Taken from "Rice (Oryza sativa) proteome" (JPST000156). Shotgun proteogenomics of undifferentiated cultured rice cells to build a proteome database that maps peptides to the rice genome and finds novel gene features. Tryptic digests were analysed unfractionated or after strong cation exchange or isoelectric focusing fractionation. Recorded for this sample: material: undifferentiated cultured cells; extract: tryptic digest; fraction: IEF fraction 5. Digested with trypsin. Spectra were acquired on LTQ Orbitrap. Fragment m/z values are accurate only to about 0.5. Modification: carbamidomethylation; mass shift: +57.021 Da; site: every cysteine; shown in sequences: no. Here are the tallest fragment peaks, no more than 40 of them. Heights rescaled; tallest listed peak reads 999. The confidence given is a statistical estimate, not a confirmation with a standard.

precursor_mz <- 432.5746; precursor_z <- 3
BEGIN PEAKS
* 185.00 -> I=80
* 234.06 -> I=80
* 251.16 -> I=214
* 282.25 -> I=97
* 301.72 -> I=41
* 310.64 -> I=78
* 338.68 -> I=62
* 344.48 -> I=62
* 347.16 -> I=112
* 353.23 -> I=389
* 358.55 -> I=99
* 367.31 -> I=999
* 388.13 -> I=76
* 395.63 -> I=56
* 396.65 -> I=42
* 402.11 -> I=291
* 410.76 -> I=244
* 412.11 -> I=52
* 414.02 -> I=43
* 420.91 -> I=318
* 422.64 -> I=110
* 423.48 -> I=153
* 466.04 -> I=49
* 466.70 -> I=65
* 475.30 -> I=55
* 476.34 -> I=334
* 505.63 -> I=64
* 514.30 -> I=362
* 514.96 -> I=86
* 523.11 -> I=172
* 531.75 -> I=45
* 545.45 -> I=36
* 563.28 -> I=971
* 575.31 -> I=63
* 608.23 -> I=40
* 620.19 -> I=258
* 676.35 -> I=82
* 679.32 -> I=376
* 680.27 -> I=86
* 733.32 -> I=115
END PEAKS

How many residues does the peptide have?
Its length is 12 residues.

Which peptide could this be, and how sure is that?
LHPGTNLSELSK
Reliability: secure
Alternatives: none

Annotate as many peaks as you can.
mz,ion
234.06,y2
251.16,b2
282.25,y5²⁺
301.72,b6-H2O²⁺
310.64,b6²⁺
338.68,y6²⁺
347.16,y3
367.31,b7²⁺
395.63,y7²⁺
402.11,b8-NH3²⁺ or b8-H2O²⁺
410.76,b8²⁺
476.34,y4
514.30,y10-H2O²⁺
531.75,b10²⁺
563.28,y5
575.31,b11²⁺
620.19,b6
676.35,y6
733.32,b7

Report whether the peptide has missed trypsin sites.
None present.

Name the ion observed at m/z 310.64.
Identity of m/z 310.64: b6²⁺ - the first 6 residues (LHPGTN), charge 2+.